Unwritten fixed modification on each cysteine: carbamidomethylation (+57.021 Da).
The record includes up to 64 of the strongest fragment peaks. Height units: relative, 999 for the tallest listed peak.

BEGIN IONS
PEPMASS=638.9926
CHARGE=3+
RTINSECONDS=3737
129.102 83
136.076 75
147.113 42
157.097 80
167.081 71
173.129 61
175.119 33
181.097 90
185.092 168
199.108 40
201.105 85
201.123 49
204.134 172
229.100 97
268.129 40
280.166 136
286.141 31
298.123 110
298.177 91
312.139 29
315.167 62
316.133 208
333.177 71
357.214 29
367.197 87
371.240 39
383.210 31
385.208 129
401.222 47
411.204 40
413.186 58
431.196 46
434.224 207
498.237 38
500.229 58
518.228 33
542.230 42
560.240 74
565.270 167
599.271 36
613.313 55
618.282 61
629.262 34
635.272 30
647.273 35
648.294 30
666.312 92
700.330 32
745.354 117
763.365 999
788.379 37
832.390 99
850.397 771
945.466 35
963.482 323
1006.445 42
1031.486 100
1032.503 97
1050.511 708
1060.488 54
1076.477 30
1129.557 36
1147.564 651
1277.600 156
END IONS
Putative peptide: HPQHLILAGCGLGEEAGR (90%)
PTMs: only the fixed ones
Elemental formula: C81H131N27O25S
Mass error: +1.5 ppm
Backbone bonds with an ion: 6 of 17
Protein: Uncharacterized protein (g.46429, A0A1B6GD24)
Protein positions: 277-294
Residues the ladder does not order: H1-H4, A8-C10, G11-L12, G13-G17
Assigned peaks: 175.119 = y1, 618.282 = y6, 788.379 = y8, 1076.477 = y11, 500.229 = b4, 613.313 = b5
Further peaks fit a co-eluting peptide: MPSLSPTMTEGK (2+, m/z 639.81): 147.113 = y1, 204.134 = y2, 229.100 = b2, 316.133 = b3, 434.224 = y4, 666.312 = y6, 763.365 = y7, 850.397 = y8, 1050.511 = y10, 1147.564 = y11

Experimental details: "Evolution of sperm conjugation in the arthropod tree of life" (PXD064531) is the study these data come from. The sample: organism: Cuerna striata; material: spermatostyles (pooled from several males); extract: SDS-PAGE gel slice, in-gel tryptic digest; fraction: gel slice 2. Enzyme: trypsin. Acquisition instrument: Orbitrap Fusion Lumos.